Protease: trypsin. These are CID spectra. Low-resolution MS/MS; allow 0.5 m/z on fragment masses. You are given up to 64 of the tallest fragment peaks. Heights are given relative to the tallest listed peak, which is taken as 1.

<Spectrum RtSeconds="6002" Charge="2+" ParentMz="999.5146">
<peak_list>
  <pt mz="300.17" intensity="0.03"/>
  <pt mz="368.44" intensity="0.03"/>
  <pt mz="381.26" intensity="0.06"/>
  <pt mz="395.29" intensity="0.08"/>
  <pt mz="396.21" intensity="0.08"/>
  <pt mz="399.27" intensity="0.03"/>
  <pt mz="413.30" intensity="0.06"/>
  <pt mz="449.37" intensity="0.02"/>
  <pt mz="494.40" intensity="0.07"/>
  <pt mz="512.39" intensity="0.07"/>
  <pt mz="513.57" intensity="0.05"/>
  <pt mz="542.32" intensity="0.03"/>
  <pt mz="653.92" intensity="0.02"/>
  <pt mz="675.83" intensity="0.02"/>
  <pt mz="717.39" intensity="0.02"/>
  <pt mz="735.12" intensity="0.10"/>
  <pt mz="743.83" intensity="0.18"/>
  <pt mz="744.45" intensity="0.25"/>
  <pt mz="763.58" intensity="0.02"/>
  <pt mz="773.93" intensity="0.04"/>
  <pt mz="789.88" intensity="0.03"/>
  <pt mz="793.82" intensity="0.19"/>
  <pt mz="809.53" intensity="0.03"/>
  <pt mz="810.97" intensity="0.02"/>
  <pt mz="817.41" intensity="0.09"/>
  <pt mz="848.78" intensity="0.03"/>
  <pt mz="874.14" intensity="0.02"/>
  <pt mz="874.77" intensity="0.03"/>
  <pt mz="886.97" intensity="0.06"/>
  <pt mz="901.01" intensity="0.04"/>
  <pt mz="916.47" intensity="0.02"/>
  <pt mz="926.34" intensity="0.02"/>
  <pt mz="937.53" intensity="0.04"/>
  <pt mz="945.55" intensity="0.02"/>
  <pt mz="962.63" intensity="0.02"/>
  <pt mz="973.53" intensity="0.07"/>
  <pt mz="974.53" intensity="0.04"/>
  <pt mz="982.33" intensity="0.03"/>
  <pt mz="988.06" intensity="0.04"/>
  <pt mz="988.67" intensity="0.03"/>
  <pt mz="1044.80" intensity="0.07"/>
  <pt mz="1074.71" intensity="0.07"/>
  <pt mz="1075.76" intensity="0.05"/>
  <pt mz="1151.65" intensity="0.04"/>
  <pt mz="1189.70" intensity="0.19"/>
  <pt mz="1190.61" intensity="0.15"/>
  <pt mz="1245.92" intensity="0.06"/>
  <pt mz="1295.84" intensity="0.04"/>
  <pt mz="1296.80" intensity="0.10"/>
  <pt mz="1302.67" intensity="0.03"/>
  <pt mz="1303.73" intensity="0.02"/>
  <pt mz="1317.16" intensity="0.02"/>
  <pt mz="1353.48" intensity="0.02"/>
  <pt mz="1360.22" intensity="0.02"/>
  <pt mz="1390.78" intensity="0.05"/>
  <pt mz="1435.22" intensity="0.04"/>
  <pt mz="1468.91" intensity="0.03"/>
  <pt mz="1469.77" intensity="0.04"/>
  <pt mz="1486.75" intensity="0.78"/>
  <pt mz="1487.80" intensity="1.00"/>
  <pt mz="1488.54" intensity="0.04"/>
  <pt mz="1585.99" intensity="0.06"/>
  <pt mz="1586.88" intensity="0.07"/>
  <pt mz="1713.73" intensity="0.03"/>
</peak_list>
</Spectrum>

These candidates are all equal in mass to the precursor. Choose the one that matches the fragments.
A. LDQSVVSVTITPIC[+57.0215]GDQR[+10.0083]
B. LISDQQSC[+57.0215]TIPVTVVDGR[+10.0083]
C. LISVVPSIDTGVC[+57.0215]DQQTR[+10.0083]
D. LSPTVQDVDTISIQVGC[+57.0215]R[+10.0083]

Chosen: C (LISVVPSIDTGVC[+57.0215]DQQTR[+10.0083]).

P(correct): 0.99
What each peak is:
mz,ion
542.32,y4
817.41,y6 +C[+57.0215]D
916.47,y7 +V
973.53,y8 +G
1189.70,y10 +DT
1302.67,y11 +I
1486.75,y13 +PS
743.83,y13(2+)
793.82,y14(2+) +V
413.30,b4
512.39,b5 +V
809.53,b8 +PSI
1469.77,y13-17
735.12,y13-18(2+)
395.29,b4-18
494.40,b5-18
974.53,y8 isotope
1190.61,y10 isotope
1303.73,y11 isotope